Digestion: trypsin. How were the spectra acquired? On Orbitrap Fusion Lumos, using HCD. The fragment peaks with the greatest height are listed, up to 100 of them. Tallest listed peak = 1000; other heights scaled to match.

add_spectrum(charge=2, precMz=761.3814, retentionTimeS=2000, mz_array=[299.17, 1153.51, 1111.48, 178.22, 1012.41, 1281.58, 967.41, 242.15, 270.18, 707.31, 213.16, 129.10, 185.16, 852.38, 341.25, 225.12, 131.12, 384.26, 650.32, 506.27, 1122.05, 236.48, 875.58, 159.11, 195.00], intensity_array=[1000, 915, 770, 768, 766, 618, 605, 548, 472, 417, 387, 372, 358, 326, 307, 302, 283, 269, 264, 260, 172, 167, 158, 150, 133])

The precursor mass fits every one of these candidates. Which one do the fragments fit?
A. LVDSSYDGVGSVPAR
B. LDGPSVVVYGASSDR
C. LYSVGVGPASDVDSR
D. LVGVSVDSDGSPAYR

LVGVSVDSDGSPAYR (D). In terms of matched b and y ions, the counts are 1 for A, 0 for B, 0 for C and 7 for D.

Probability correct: 99%
Assignments: a2 185.16, b2 213.16, b3 270.18, y4 506.27, y6 650.32, y8 852.38, y9 967.41, y11 1153.51